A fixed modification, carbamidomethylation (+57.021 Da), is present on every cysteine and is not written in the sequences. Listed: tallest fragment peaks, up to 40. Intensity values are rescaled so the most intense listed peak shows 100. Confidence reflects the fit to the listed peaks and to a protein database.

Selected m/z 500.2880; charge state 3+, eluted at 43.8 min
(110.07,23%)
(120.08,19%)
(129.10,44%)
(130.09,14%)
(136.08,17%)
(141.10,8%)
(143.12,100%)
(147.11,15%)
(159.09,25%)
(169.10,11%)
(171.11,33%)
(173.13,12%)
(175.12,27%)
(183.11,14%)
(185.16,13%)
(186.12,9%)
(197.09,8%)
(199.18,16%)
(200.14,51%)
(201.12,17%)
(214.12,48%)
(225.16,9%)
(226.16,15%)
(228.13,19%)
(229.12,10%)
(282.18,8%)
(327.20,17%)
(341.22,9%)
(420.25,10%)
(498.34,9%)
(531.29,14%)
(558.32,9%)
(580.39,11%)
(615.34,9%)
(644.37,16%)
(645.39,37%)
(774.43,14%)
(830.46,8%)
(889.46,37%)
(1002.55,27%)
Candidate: GLVNLLDEPKTTAK (confident, 99%)
Modified residues: none | Calculated mass: 1497.8403 Da | Protein: Tryptophan--tRNA ligase (trpS, A0ABY6IDD5) | Protein positions: 209-222 | Neutral mass: 1497.842 Da
Assigned peaks:
m/z 129.10: y1-H2O
m/z 130.09: y1-NH3
m/z 143.12: a2
m/z 147.11: y1
m/z 171.11: b2
m/z 200.14: y2-H2O
m/z 201.12: y2-NH3
m/z 327.20: internal-LVN
m/z 341.22: internal-NLL
m/z 420.25: y4
m/z 558.32: y10²⁺
m/z 615.34: y11²⁺
m/z 645.39: y6
m/z 774.43: y7
m/z 889.46: y8
m/z 1002.55: y9

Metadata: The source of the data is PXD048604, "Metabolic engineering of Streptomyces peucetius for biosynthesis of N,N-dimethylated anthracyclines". The sample was sourced from Streptomyces peucetius subsp. caesius. Proteins were proteolysed with trypsin. The spectra come from Q Exactive HF, and fragmentation was by HCD.